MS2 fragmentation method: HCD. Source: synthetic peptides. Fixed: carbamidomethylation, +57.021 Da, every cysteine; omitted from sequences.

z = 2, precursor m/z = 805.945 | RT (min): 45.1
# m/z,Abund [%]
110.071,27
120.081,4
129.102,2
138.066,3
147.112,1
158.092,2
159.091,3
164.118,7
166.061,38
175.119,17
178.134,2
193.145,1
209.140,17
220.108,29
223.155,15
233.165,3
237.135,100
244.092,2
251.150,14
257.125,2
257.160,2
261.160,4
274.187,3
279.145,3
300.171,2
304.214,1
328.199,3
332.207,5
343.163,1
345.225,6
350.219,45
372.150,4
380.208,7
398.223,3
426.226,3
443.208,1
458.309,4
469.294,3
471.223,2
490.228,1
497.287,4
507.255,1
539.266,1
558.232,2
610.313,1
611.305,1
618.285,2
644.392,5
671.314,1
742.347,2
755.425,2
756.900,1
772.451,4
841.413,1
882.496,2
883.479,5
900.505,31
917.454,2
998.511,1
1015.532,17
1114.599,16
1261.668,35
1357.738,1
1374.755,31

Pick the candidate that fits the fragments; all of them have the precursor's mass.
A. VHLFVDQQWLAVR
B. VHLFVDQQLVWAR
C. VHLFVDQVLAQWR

The answer is VHLFVDQQWLAVR, option A. b and y ions matched in the spectrum: 14 for A, 11 for B and 10 for C.

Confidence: 0.99
Marked peaks: 175.119 (y1 +R); 274.187 (y2 +V); 345.225 (y3 +A); 458.309 (y4 +L); 644.392 (y5 +W); 772.451 (y6 +Q); 900.505 (y7 +Q); 1015.532 (y8 +D); 1114.599 (y9 +V); 1261.668 (y10 +F); 1374.755 (y11 +L); 237.135 (b2 +VH); 350.219 (b3 +L); 497.287 (b4 +F); 158.092 (y1-NH3); 257.160 (y2-NH3); 328.199 (y3-NH3); 755.425 (y6-NH3); 883.479 (y7-NH3); 998.511 (y8-NH3); 1357.738 (y11-NH3); 332.207 (b3-H2O); 209.140 (a2); 469.294 (a4); 223.155 (HL-CO internal); 233.165 (LF-CO internal); 244.092 (DQ internal); 251.150 (HL internal); 257.125 (QQ internal); 261.160 (LF internal); 300.171 (WL internal); 343.163 (VDQ internal); 372.150 (DQQ internal); 471.223 (VDQQ internal); 490.228 (FVDQ internal); 558.232 (DQQW internal); 110.071 (H immonium); 120.081 (F immonium); 159.091 (W immonium)